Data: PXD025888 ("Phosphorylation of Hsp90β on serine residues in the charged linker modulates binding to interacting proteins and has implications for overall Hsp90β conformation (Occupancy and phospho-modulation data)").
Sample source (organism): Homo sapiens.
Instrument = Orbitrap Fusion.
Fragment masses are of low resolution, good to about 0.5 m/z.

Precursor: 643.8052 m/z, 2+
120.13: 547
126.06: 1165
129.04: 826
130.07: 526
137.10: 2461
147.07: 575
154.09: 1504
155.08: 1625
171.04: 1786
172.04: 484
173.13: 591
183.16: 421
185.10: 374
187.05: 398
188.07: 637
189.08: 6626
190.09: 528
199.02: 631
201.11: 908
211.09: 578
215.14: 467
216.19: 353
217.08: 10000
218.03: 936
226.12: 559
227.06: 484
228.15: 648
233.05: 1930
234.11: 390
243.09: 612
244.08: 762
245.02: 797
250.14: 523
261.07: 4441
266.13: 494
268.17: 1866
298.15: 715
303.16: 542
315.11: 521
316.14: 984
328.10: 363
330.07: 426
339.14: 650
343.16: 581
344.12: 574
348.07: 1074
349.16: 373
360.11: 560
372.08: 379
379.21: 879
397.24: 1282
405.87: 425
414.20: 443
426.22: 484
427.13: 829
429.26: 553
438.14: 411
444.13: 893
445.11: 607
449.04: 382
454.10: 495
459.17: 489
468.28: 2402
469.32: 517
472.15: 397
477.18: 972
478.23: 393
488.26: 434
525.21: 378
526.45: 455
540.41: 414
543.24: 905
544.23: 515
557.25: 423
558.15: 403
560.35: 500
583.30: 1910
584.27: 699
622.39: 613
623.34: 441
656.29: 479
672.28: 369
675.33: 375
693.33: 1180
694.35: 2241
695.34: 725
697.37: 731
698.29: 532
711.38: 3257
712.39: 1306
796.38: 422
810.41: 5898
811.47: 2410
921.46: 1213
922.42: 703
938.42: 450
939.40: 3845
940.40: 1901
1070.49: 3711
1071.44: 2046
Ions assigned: y1+ +K[+8.0142] 155.08; y2+ +L 268.17; y3+ +E 397.24; y4+ +A 468.28; y5+ +D 583.30; y6+ +Q 711.38; y7+ +V 810.41; y8+ +E 939.40; y9+ +M 1070.49; b2+ +SE 217.08; b3+ +M 348.07; b4+ +E 477.18; y1-H2O+ 137.10; y2-H2O+ 250.14; y3-H2O+ 379.21; y6-H2O+ 693.33; y6-NH3+ 694.35; y8-H2O+ 921.46; b2-H2O+ 199.02; b3-H2O+ 330.07; b4-H2O+ 459.17; a2+ 189.08; y4+ isotope 469.32; b4+ isotope 478.23; y5+ isotope 584.27; y6-NH3+ isotope 695.34; y6+ isotope 712.39; y7+ isotope 811.47; y8+ isotope 940.40; y9+ isotope 1071.44
Putative peptide: SEMEVQDAELK[+8.0142]
P(correct): 99%
Mods: a heavy SILAC label on K11
Molecular formula: C46[13C]6H87N11[15N]2O22S
Precursor error: +0.6 ppm
Bond coverage: 9 of 10
Protein's organism: Homo sapiens